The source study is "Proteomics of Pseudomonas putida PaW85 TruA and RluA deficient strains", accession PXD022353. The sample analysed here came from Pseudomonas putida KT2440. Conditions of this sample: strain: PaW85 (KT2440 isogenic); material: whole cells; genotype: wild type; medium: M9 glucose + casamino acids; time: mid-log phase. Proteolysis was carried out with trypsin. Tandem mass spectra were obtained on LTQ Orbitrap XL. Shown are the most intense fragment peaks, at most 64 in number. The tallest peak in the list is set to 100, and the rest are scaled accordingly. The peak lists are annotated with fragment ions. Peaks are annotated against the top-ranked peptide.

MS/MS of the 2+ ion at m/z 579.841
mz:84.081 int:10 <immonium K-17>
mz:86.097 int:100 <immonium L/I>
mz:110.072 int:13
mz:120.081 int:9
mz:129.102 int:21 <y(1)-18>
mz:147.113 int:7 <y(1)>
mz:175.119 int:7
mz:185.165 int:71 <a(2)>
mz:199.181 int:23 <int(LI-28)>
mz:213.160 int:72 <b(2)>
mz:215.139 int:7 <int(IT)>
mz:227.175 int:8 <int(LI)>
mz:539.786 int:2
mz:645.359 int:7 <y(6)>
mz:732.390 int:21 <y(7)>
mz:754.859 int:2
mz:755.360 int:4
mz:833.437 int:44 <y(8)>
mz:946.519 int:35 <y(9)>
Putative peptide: VLITSGELAQK (prob. 99%)
Modifications: none
Molecular formula: C51H91N13O17
Species: Pseudomonas putida
Neutral mass: 1157.667 Da